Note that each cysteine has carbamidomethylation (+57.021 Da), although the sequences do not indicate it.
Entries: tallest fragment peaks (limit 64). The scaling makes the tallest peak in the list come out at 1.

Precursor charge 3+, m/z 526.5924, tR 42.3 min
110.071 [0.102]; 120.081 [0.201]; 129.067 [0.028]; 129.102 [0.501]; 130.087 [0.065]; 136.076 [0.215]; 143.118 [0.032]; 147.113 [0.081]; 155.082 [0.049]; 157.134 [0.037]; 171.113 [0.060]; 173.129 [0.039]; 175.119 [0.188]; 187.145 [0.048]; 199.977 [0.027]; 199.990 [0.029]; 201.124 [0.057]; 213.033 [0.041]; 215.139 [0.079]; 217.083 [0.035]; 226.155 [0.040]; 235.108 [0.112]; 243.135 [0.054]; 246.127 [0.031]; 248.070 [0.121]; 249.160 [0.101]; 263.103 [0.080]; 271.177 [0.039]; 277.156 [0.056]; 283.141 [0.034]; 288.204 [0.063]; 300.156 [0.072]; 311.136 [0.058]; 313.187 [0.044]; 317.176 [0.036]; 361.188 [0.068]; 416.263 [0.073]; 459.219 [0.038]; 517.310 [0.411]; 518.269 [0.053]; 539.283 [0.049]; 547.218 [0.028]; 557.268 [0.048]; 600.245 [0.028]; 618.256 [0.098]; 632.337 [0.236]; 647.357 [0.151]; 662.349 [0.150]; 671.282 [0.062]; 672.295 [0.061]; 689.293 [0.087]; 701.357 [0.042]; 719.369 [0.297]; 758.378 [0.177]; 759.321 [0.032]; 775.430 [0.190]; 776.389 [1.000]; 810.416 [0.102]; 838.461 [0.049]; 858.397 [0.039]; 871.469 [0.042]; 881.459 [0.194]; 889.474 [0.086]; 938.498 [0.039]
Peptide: SCIEGAALGSDTQLR
Probability: 99%
Modified residues: only the fixed ones | Formula: C63H108N20O25S | Theoretical neutral mass: 1576.7515 Da | Bonds covered: 11 of 14 | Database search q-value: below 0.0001 | Source protein: Peptidase M16 (FUT82_13050, A0A0B7GR12) | Neutral mass: 1576.755 Da | Stretches of unproven order: S1-C2, I3-G5
Peak labels:
m/z 776.389: y7
m/z 517.310: y4
m/z 719.369: y6
m/z 632.337: y5
m/z 175.119: y1
m/z 758.378: y7-H2O
m/z 248.070: b2
m/z 618.256: b6
m/z 689.293: b7
m/z 889.474: y8
m/z 215.139: int IE-CO
m/z 416.263: y3
m/z 300.156: int IEG
m/z 288.204: y2
m/z 671.282: b7-H2O
m/z 171.113: int LG
m/z 243.135: int IE
m/z 313.187: int GAAL
m/z 701.357: y6-H2O
m/z 871.469: y8-H2O
m/z 271.177: y2-NH3
m/z 217.083: int DT
m/z 143.118: int LG-CO
m/z 547.218: b5
m/z 600.245: b6-H2O
m/z 129.067: int GA

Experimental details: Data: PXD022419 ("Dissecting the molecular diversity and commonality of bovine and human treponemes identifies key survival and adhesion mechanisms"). Comparative genomics of bovine digital dermatitis treponemes, human treponemes and a bovine gastrointestinal treponeme, supported by shotgun proteomics of the sequenced strains grown in routine culture. Proteomes were used to confirm expression of genes unique to bovine strains, such as the phosphate utilisation cluster and the mannuronic acid sugar pathway. Enzyme: trypsin. Spectrometer: Q Exactive.